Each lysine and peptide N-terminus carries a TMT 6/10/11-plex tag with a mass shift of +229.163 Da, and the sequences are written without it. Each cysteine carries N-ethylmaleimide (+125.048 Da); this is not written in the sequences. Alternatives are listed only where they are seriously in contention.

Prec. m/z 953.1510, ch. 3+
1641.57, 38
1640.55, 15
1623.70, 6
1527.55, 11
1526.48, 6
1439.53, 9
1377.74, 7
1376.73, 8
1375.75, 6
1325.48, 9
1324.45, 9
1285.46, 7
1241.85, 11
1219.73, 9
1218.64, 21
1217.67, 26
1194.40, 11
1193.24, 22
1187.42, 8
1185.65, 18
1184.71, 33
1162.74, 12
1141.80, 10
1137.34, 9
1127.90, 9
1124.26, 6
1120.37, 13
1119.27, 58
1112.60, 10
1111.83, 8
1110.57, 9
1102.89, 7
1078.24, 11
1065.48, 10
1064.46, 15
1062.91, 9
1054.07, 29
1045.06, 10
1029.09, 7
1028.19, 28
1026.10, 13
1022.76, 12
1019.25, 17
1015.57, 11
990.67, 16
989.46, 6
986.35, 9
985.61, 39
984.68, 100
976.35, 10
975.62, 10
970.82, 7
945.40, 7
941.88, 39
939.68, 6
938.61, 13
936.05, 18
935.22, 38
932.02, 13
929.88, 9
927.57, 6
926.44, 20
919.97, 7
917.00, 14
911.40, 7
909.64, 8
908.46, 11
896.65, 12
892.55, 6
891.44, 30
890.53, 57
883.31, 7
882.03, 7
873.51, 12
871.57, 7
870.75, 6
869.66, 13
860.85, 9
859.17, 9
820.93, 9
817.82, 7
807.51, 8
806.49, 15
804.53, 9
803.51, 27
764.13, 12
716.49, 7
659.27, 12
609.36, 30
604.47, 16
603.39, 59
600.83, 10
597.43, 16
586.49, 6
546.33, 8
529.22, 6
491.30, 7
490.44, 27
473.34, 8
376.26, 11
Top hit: NMALFEEEMDSNPMVSSLLNK
Assignment confidence: secure
Molecular formula: C117[13C]8H203N27[15N]2O40S3
Calculated mass: 2856.4113 Da
Matched intensity: 52%
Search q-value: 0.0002
Peak annotations: 376.26 is y1 | 473.34 is y2-NH3 | 490.44 is y2 | 491.30 is y2 isotope | 529.22 is b3-NH3 | 546.33 is b3 | 603.39 is y3 | 604.47 is y3 isotope | 609.36 is y9++ | 659.27 is b4 | 716.49 is y4 | 764.13 is b11++ | 803.51 is y5 | 804.53 is y5 isotope | 806.49 is b5 | 807.51 is b5 isotope | 820.93 is b12++ | 869.66 is b13++ | 873.51 is y6-NH3 | 890.53 is y6 | 891.44 is y6 isotope | 935.22 is b14++ | 975.62 is b15-H2O++ | 984.68 is b15++ | 989.46 is y7 | 1028.19 is b16++ | 1064.46 is b7 | 1065.48 is b7 isotope | 1119.27 is b18-H2O++ | 1127.90 is b18++ | 1184.71 is b19++ | 1217.67 is y9 | 1218.64 is y9 isotope | 1241.85 is b20++ | 1324.45 is b9 | 1325.48 is b9 isotope | 1439.53 is b10 | 1623.70 is b12-NH3

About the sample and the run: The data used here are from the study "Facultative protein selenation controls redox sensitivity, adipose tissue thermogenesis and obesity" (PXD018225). Species sampled: Mus musculus. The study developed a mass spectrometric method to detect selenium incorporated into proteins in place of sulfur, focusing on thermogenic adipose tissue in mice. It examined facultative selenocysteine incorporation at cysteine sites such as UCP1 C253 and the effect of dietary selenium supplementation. The protein sample was treated with trypsin for digestion. Fragment spectra were generated by CID and measured on LTQ Orbitrap Velos. Low-resolution MS/MS; allow 0.5 m/z on fragment masses.